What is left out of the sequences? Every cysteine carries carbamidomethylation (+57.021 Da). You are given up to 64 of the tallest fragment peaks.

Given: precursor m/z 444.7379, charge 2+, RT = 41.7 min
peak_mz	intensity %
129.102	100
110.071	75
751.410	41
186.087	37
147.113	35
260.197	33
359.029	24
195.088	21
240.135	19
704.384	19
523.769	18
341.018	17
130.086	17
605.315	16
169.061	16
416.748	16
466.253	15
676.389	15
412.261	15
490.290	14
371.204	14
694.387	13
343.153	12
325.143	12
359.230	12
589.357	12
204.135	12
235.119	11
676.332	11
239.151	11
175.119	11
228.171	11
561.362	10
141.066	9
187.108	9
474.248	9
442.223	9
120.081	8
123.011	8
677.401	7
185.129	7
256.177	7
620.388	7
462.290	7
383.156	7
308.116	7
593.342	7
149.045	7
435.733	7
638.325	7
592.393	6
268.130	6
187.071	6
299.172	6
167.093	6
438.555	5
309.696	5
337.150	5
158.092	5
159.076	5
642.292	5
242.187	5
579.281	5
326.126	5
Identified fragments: 175.119 (y(1)), 593.342 (y(5)), 694.387 (y(6)), 751.410 (y(7)), 195.088 (b(2)), 158.092 (y(1)-NH3), 167.093 (a(2)), 435.733 (precursor-H2O²⁺), 110.071 (imm H), 120.081 (imm F)
Best match: HGTGLFTR - 75% or something else - 25%

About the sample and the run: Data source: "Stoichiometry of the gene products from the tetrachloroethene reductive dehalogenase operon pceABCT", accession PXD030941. This one is from Dehalobacter restrictus. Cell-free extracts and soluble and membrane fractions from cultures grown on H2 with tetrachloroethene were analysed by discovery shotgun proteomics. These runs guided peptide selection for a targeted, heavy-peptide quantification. Proteins were subjected to digestion with trypsin. The measurements used Orbitrap Exploris 480 as the mass spectrometer and HCD for fragmentation.